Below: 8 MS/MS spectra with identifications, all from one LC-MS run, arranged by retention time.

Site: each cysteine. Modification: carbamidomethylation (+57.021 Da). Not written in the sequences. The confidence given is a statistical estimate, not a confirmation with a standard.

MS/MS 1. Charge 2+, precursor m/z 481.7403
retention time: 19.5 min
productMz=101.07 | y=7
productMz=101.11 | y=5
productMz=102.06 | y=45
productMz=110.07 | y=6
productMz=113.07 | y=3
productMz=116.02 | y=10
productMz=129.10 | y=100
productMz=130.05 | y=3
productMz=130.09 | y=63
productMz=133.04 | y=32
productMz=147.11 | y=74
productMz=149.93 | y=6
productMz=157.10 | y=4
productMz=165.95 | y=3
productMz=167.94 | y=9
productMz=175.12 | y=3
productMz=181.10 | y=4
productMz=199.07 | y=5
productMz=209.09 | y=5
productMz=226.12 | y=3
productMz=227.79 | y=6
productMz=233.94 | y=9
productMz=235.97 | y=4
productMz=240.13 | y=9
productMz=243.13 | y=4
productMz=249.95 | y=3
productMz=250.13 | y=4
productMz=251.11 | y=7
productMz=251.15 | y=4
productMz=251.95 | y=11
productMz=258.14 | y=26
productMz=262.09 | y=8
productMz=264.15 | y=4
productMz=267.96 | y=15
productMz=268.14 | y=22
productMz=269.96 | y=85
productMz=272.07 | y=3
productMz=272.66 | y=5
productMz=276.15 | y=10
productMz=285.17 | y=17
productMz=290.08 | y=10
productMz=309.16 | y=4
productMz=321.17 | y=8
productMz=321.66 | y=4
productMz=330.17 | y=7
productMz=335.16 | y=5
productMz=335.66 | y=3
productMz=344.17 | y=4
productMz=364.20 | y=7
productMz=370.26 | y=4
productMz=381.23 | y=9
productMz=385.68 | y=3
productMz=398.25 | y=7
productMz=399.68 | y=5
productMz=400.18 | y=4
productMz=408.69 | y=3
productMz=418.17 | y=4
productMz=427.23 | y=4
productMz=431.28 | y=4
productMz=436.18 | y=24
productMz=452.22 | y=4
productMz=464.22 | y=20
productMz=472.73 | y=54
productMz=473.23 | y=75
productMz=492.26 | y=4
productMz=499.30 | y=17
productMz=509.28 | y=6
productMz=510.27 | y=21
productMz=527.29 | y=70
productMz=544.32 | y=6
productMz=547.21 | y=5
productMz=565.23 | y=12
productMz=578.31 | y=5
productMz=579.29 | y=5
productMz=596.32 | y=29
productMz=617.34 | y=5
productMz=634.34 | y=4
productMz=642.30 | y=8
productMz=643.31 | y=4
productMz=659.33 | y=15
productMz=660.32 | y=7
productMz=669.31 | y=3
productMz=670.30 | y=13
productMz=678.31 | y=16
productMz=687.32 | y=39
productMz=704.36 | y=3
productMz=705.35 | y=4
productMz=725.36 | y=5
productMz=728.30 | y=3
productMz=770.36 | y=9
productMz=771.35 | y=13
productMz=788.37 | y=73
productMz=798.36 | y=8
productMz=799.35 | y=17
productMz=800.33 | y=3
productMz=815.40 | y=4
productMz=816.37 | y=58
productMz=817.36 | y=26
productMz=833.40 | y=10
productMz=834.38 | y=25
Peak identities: 129.10 [y1-H2O]; 473.23 [precursor-NH3++]; 147.11 [y1]; 788.37 [a6]; 527.29 [b4]; 130.09 [y1-NH3]; 816.37 [b6]; 472.73 [precursor-H2O++]; 102.06 [imm. E]; 687.32 [b5]; 133.04 [imm. C(cam)]; 258.14 [y2-H2O]; 436.18 [y3]; 268.14 [b2-NH3]; 510.27 [b4-NH3]; 499.30 [a4]; 799.35 [b6-NH3]; 285.17 [b2]; 678.31 [y5]; 659.33 [a5]; 670.30 [b5-NH3]; 565.23 [y4]; 276.15 [y2]; 290.08 [int. EC]; 381.23 [b3-NH3]; 798.36 [b6-H2O]; 262.09 [int. EC-CO]; 398.25 [b3]; 101.07 [a1]; 509.28 [b4-H2O]; 335.16 [b5-H2O++]; 399.68 [b6-H2O++]; 547.21 [y4-H2O]; 101.11 [imm. K]; 243.13 [int. LE]; 418.17 [y3-H2O]; 400.18 [b6-NH3++]; 344.17 [b5++]; 264.15 [b4++]; 370.26 [a3]; 272.07 [int. EC-H2O]; 408.69 [b6++]; 669.31 [b5-H2O]
Sequence: QRLECEK
Confidence in the match: 99%
Alternative assignments: none

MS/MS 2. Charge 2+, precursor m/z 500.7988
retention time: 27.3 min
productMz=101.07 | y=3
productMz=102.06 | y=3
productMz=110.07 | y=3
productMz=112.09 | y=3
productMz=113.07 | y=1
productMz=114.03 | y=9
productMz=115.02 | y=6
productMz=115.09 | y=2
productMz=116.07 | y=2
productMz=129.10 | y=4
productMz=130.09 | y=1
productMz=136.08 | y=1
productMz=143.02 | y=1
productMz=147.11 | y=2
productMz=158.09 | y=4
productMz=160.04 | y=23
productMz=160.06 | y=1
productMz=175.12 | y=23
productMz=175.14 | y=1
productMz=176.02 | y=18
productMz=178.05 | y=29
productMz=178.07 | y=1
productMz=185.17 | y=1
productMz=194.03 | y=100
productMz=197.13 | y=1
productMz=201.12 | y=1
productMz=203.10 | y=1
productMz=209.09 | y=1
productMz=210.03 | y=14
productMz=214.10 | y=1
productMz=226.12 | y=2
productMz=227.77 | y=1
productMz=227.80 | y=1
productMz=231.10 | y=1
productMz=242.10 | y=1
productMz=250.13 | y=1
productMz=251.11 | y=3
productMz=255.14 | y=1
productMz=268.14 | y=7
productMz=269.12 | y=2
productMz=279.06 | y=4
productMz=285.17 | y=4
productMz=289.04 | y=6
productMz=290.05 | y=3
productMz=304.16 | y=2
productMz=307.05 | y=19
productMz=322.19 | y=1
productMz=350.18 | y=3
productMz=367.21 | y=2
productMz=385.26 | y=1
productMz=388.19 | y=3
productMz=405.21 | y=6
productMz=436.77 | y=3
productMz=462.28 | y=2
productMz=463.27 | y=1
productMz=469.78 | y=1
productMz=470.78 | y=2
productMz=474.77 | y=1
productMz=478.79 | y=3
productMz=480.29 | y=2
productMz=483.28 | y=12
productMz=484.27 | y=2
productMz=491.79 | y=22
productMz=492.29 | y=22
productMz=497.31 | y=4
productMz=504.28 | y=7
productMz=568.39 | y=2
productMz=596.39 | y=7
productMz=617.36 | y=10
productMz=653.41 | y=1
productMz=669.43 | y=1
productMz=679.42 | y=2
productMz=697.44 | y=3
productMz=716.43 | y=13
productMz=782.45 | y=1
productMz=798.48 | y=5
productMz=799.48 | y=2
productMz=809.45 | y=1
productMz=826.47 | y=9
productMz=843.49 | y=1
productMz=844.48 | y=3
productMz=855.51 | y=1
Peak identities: 175.12 [y1]; 492.29 [precursor-NH3++]; 491.79 [precursor-H2O++]; 716.43 [y6]; 617.36 [y5]; 826.47 [b7]; 268.14 [b2-NH3]; 596.39 [b5]; 504.28 [y4]; 405.21 [y3]; 798.48 [a7]; 285.17 [b2]; 158.09 [y1-NH3]; 497.31 [b4]; 112.09 [imm. R-NH3]; 697.44 [b6]; 436.77 [y7++]; 101.07 [a1]; 102.06 [imm. E]; 388.19 [y3-NH3]; 679.42 [b6-H2O]; 568.39 [a5]; 480.29 [b4-NH3]; 367.21 [b3-NH3]; 304.16 [y2]; 855.51 [y7-NH3]; 809.45 [b7-NH3]
Sequence: QRVLVTER
Confidence in the match: 99%
Alternative assignments: none

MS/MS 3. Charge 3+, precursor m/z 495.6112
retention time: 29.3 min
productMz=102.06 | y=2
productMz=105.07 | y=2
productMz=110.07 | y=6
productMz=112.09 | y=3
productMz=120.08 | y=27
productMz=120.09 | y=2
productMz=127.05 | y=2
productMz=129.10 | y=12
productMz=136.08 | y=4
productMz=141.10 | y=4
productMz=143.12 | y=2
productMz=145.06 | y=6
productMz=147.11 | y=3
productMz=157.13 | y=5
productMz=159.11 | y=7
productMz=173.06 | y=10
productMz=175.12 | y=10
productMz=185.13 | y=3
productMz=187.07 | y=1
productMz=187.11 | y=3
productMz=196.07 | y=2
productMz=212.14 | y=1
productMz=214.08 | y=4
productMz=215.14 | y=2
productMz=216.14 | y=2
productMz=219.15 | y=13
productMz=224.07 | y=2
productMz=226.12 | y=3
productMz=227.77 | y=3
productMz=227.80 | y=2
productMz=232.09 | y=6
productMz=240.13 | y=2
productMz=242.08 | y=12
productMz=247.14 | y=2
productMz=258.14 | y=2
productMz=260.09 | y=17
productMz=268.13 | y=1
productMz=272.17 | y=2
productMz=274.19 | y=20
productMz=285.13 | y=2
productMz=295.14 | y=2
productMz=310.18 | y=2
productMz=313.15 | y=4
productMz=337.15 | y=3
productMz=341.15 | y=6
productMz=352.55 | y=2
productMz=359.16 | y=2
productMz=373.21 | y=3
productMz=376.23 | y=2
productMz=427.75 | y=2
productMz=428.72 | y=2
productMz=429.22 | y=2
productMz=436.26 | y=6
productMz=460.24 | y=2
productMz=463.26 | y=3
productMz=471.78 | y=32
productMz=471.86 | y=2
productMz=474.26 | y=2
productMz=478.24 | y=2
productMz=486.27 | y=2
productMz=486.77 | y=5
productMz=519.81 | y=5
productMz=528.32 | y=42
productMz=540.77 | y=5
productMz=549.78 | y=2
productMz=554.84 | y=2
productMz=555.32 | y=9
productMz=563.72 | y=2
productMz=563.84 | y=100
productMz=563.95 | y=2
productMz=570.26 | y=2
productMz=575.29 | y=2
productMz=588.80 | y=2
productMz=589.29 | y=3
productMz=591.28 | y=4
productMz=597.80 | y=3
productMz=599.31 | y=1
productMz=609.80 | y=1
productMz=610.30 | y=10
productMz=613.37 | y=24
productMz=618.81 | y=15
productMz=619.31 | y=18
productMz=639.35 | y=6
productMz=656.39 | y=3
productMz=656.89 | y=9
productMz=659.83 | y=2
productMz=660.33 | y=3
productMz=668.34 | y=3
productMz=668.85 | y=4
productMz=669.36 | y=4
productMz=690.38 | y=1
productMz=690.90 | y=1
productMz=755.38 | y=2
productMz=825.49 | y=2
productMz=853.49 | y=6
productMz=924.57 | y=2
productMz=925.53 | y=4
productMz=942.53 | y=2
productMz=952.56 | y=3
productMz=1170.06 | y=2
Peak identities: 563.84 [y10++]; 528.32 [y9++]; 471.78 [y8++]; 613.37 [y11++]; 274.19 [y2]; 260.09 [b3]; 242.08 [b3-H2O]; 173.06 [b2]; 175.12 [y1]; 656.89 [y12++]; 555.32 [y10-NH3++]; 159.11 [int. SV-CO]; 639.35 [y5-NH3]; 145.06 [a2]; 341.15 [b4-H2O]; 232.09 [a3]; 436.26 [y7++]; 157.13 [int. AI-CO]; 519.81 [y9-NH3++]; 925.53 [y8-NH3]; 463.26 [y8-NH3++]; 185.13 [int. AI]; 656.39 [y5]; 112.09 [imm. R-NH3]; 187.11 [int. SV]; 258.14 [int. SVA]; 554.84 [y10-H2O++]; 102.06 [imm. E]; 216.14 [int. SK]; 240.13 [int. SVA-H2O]; 359.16 [b4]
Sequence: DGSVAIASKPREVR
Confidence in the match: 99%
Alternative assignments: none

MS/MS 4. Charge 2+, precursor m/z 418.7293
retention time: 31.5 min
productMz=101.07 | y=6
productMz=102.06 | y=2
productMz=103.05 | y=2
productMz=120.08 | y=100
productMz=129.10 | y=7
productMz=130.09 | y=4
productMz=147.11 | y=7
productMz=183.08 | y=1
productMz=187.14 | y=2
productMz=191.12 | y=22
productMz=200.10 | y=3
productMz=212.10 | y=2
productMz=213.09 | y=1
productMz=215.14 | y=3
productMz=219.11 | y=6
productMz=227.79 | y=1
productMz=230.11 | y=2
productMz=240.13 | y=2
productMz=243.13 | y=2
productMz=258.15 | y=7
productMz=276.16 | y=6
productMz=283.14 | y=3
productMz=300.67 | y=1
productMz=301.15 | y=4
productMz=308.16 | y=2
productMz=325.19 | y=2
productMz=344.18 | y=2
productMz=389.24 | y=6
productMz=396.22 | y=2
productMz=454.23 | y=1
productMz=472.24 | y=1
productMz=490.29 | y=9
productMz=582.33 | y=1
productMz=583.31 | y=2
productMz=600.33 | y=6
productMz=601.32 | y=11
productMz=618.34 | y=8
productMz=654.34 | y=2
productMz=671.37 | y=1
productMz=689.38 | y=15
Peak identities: 120.08 [imm. F]; 191.12 [a2]; 689.38 [y6]; 601.32 [y5-NH3]; 490.29 [y4]; 618.34 [y5]; 147.11 [y1]; 258.15 [y2-H2O]; 129.10 [y1-H2O]; 276.16 [y2]; 389.24 [y3]; 219.11 [b2]; 101.07 [imm. Q]; 600.33 [y5-H2O]; 130.09 [y1-NH3]; 301.15 [int. AQT]; 200.10 [int. AQ]; 215.14 [int. TL]; 283.14 [int. AQT-H2O]; 212.10 [int. QT-H2O]; 230.11 [int. QT]; 102.06 [imm. E]; 187.14 [int. TL-CO]; 243.13 [int. LE]; 344.18 [int. TLE]; 472.24 [int. QTLE]; 671.37 [y6-H2O]; 300.67 [y5-H2O++]
Sequence: FAQTLEK
Confidence in the match: 99%
Alternative assignments: none

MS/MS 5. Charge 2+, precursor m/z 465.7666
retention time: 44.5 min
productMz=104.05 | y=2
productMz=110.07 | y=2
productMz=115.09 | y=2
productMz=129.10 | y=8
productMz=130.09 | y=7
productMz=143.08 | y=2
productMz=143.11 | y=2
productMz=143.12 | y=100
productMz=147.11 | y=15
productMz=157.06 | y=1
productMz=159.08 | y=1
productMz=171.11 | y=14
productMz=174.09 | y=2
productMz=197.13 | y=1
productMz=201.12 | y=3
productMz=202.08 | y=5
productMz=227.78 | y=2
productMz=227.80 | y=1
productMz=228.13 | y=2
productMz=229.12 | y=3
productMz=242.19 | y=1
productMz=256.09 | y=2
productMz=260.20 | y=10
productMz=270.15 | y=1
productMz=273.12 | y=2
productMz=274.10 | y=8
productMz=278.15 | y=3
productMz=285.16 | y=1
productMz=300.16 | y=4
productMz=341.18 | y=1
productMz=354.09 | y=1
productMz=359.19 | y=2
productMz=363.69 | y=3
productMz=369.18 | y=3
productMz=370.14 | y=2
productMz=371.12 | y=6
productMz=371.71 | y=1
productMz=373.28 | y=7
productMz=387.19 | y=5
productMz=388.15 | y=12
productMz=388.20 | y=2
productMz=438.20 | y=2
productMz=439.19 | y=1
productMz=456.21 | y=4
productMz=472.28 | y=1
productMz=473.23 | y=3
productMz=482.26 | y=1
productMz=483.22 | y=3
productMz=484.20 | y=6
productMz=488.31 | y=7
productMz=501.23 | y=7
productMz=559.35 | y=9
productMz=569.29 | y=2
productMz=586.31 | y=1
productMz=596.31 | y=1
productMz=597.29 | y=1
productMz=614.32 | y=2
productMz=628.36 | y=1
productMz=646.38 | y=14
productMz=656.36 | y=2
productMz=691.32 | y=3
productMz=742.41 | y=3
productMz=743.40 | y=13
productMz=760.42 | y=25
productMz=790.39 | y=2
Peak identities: 143.12 [a2]; 760.42 [y8]; 147.11 [y1]; 646.38 [y6]; 171.11 [b2]; 743.40 [y8-NH3]; 260.20 [y2]; 274.10 [int. GES]; 129.10 [y1-H2O]; 501.23 [b6]; 130.09 [y1-NH3]; 387.19 [int. ESAV]; 473.23 [a6]; 742.41 [y8-H2O]; 483.22 [b6-H2O]; 228.13 [b3]; 256.09 [int. GES-H2O]; 371.71 [y8-H2O++]; 242.19 [y2-H2O]; 285.16 [b4]; 628.36 [y6-H2O]; 159.08 [int. SA]
Sequence: LGGGESAVLK
Confidence in the match: 98%
Alternative assignments: none

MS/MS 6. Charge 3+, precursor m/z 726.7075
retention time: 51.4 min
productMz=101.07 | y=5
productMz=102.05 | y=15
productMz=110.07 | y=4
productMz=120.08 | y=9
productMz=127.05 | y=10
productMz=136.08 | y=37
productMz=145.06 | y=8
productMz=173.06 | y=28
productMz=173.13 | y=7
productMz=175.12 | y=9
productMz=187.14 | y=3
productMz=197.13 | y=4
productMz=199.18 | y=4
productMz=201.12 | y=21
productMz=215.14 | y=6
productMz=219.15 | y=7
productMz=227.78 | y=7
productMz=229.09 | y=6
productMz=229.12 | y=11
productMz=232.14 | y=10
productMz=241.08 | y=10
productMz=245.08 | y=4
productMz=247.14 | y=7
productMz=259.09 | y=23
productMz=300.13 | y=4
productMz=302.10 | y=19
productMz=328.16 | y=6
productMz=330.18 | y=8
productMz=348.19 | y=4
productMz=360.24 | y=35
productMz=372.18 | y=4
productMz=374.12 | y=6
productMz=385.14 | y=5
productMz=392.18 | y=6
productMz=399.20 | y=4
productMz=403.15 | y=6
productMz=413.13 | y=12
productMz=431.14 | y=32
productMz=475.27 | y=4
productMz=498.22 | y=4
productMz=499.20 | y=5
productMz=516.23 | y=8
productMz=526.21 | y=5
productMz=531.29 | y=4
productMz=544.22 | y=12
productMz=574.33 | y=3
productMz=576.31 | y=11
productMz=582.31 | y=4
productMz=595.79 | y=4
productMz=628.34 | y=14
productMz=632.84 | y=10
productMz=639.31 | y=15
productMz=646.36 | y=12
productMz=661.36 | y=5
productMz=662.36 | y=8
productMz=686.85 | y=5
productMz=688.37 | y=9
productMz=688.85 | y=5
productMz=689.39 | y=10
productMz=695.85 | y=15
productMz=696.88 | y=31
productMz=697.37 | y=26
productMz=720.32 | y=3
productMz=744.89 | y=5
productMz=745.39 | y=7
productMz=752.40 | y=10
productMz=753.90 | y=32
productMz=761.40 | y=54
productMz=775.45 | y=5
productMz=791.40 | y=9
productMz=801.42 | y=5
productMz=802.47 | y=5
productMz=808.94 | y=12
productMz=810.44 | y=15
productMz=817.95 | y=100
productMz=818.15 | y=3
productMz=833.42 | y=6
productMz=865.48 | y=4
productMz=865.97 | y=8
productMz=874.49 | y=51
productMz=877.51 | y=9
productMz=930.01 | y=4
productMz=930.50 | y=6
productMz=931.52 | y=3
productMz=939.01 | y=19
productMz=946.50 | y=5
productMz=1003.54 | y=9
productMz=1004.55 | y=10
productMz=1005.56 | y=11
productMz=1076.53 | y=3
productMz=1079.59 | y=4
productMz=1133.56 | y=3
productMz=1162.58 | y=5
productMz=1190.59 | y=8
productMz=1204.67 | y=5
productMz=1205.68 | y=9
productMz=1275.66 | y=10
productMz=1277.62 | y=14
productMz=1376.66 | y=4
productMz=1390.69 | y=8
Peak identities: 817.95 [y14++]; 761.40 [y13++]; 874.49 [y15++]; 360.24 [y3]; 431.14 [b4]; 696.88 [y12++]; 173.06 [b2]; 259.09 [int. EE]; 302.10 [b3]; 939.01 [y16++]; 639.31 [b6-H2O]; 102.05 [imm. E]; 646.36 [y11++]; 808.94 [y14-H2O++]; 544.22 [b5]; 413.13 [b4-H2O]; 576.31 [y5]; 752.40 [y13-H2O++]; 241.08 [int. EE-H2O]; 689.39 [y6]; 120.08 [imm. F]; 688.37 [y12-NH3++]; 1003.54 [y17++]; 145.06 [a2]; 516.23 [a5]; 865.97 [y15-NH3++]; 930.50 [y16-NH3++]; 403.15 [a4]; 374.12 [int. DEE]; 215.14 [int. LT]; 526.21 [b5-H2O]; 802.47 [y7]; 531.29 [y9-NH3++]; 930.01 [y16-H2O++]; 475.27 [y4]; 245.08 [int. DE]; 372.18 [int. EEI]; 865.48 [y15-H2O++]; 197.13 [int. LT-H2O]; 187.14 [int. LT-CO]; 931.52 [y8]
Sequence: GDEEIIETGRFEILTDGRK
Confidence in the match: 99%
Alternative assignments: none

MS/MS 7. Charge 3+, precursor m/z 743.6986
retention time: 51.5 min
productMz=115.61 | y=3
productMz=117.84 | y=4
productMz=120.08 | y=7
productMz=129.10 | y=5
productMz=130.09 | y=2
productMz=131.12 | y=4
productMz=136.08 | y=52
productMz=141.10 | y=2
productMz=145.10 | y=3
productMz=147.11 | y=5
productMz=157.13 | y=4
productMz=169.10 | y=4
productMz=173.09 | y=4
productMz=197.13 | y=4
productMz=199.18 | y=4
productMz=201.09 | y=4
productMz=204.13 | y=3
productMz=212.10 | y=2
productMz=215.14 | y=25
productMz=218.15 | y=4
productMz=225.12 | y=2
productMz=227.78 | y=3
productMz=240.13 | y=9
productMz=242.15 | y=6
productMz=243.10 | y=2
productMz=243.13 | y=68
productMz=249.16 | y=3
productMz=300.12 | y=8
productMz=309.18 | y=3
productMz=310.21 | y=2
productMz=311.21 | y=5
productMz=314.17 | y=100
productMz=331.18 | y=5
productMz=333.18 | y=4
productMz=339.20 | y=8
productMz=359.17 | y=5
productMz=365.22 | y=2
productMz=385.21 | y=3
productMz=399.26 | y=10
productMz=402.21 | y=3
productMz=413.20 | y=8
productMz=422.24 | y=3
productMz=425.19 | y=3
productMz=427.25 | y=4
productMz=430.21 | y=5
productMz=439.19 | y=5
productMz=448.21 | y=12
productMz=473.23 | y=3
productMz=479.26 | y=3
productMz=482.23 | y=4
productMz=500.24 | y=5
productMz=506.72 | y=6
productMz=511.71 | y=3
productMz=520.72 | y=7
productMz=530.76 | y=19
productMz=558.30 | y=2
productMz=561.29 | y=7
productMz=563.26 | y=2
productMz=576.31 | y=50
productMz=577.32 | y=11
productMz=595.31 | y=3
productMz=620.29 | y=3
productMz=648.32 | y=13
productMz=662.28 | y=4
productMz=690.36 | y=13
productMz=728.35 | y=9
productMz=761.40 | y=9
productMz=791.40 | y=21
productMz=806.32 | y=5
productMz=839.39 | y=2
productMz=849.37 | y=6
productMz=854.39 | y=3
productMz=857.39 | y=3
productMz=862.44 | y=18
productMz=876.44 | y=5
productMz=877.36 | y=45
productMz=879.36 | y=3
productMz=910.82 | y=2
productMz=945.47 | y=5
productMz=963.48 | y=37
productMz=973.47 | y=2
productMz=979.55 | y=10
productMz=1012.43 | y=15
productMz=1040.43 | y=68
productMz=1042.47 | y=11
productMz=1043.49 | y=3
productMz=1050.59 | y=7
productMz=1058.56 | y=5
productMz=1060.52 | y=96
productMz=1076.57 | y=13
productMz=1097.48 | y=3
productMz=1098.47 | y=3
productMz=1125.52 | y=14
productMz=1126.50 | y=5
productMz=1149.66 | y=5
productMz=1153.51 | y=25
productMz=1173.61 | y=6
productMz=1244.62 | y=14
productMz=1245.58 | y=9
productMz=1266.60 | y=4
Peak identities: 1040.43 [b10]; 136.08 [imm. Y]; 576.31 [y6]; 877.36 [b9]; 963.48 [y10]; 1153.51 [b11]; 791.40 [y8]; 862.44 [y9]; 1012.43 [a10]; 1125.52 [a11]; 690.36 [y7]; 1076.57 [y11]; 399.26 [int. ILTA]; 240.13 [y5++]; 120.08 [imm. F]; 520.72 [b10++]; 849.37 [a9]; 147.11 [y1]; 945.47 [y10-H2O]; 1058.56 [y11-H2O]; 430.21 [int. PGGFA]; 129.10 [y1-H2O]; 806.32 [b8]; 359.17 [int. PGGF]; 439.19 [b9++]; 218.15 [y2]; 662.28 [b6]; 1266.60 [b12]; 511.71 [b10-H2O++]; 422.24 [y4]; 479.26 [y5]; 212.10 [int. PGG]; 365.22 [y3]; 130.09 [y1-NH3]
Sequence: DSSRTDSGAYILTATNPGGFAK
Confidence in the match: 99%
Alternative assignments: none
Looks chimeric with: IEALPSDISIDEGK (2+, m/z 743.89): 204.13 [y2]; 243.13 [b2]; 314.17 [b3]; 333.18 [y3]; 448.21 [y4]; 561.29 [y5]; 648.32 [y6]; 761.40 [y7]; 1060.52 [y10]; 1173.61 [y11]

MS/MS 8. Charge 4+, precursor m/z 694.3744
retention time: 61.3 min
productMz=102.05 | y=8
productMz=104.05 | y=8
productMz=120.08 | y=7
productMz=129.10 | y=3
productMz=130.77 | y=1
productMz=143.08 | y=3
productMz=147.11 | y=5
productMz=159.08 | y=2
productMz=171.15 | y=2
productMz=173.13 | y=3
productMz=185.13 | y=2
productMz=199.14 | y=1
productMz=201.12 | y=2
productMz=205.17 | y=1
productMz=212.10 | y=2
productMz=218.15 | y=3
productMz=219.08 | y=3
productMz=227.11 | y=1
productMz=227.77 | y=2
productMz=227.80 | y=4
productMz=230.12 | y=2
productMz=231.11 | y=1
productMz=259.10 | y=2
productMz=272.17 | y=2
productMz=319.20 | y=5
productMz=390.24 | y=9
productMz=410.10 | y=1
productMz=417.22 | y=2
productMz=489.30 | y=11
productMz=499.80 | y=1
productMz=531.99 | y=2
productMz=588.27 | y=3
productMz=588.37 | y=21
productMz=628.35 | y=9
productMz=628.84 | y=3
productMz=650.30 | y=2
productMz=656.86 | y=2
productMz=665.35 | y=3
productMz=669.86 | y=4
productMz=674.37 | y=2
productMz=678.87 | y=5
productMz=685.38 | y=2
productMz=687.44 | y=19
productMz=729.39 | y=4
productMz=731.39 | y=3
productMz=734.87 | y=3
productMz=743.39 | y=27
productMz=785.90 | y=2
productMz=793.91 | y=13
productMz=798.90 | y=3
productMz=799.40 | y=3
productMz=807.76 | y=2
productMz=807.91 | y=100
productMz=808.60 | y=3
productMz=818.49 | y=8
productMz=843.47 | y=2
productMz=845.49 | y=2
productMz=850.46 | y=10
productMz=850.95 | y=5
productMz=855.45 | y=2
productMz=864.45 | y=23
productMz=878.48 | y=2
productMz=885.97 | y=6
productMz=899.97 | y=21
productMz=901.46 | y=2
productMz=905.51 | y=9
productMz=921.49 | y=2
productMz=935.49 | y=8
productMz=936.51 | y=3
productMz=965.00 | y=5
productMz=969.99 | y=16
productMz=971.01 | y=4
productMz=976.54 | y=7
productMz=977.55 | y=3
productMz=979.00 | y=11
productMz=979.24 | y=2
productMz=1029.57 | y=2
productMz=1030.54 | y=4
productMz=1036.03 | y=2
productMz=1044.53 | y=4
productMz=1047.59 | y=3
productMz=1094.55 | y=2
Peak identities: 807.91 [b13++]; 743.39 [b12++]; 864.45 [b14++]; 588.37 [y6]; 899.97 [b15++]; 687.44 [y7]; 969.99 [b17-H2O++]; 489.30 [y5]; 979.00 [b17++]; 628.35 [b5]; 390.24 [y4]; 905.51 [y9]; 104.05 [imm. M]; 102.05 [imm. E]; 935.49 [b16++]; 818.49 [y8]; 319.20 [y3]; 147.11 [y1]; 678.87 [b11++]; 669.86 [b11-H2O++]; 1044.53 [b18++]; 729.39 [b6]; 143.08 [int. AA]; 218.15 [y2]; 799.40 [b13-NH3++]; 1047.59 [y11]; 129.10 [y1-H2O]; 734.87 [b12-NH3++]; 798.90 [b13-H2O++]; 219.08 [int. SM]; 171.15 [int. VV-CO]; 855.45 [b14-H2O++]; 1029.57 [y11-H2O]; 201.12 [y2-NH3]; 185.13 [int. IA]; 417.22 [int. SMVV]; 159.08 [int. AS]; 231.11 [int. MV]; 499.80 [b8++]; 199.14 [int. VV]
Sequence: RITQETIRQETEEIAASMVVVATAK
Confidence in the match: 99%
Alternative assignments: none

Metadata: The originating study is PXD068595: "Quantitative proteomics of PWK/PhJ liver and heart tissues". Organism(s): Mus musculus. Conditions of this sample: strain: PWK/PhJ; material: heart. Enzymatic digestion was performed using trypsin. Spectra were acquired by HCD fragmentation; the instrument was Orbitrap Exploris 480.